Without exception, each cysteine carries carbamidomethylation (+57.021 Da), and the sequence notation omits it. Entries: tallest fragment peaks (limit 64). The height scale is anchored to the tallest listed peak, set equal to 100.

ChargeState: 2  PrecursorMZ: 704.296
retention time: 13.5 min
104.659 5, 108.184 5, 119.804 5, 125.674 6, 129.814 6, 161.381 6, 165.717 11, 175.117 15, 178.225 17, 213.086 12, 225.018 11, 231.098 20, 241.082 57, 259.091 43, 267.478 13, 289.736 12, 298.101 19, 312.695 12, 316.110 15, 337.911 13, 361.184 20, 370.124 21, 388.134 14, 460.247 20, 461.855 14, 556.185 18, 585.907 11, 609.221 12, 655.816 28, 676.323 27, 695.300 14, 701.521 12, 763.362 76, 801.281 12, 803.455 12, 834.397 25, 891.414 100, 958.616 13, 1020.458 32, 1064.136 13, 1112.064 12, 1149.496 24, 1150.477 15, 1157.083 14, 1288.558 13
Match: EEEEGASSEVADR, probability 99%
Monoisotopic mass: 1406.5797 Da
Explained intensity: 66%
Measured neutral mass: 1406.577 Da
Peaks accounted for: {"y9": 891.414, "y7": 763.362, "b2-H2O": 241.082, "b2": 259.091, "y10": 1020.458, "y6": 676.323, "y8": 834.397, "y11": 1149.496, "b3-H2O": 370.124, "y3": 361.184, "y4": 460.247, "a2": 231.098, "internal EEG-H2O": 298.101, "b5-H2O": 556.185, "y1": 175.117, "internal EEG": 316.110, "b3": 388.134, "precursor-H2O++": 695.300, "b8-H2O": 801.281}

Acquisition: Experimental condition: run type: standard. Peptide fragmentation: HCD. Sample: chemically synthesised peptides.